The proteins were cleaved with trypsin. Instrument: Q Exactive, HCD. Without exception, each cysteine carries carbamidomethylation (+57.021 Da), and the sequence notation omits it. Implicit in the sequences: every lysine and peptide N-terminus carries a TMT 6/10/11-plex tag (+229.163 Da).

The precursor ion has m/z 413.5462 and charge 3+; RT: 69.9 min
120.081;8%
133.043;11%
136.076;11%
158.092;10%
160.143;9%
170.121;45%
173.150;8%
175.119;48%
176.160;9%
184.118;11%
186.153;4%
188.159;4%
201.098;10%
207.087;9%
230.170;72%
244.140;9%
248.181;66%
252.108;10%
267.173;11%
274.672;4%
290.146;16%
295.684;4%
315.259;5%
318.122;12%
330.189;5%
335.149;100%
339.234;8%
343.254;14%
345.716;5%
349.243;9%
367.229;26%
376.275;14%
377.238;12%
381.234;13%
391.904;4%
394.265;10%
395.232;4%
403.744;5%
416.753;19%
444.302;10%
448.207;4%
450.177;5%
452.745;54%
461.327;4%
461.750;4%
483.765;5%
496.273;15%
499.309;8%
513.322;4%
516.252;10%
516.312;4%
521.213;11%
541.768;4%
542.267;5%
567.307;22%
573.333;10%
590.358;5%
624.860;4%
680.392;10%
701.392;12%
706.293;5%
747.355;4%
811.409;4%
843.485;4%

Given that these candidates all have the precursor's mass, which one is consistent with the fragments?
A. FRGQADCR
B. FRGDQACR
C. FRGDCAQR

FRGQADCR, labeled A. Number of matched b and y ions: 11 for A, 8 for B and 6 for C.

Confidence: very high
Peaks accounted for: y1 175.119, y2 335.149, y3 450.177, y4 521.213, y6 706.293, b1 377.238, b2²⁺ 267.173, b3 590.358, b3²⁺ 295.684, b5²⁺ 395.232, b6²⁺ 452.745, y1-NH3 158.092, y2-NH3 318.122, y4-H2O²⁺ 252.108, b2-NH3 516.312, b3-NH3 573.333, b4-NH3 701.392, a1 349.243, F immonium 120.081, C(cam) immonium 133.043, tag ion 230.170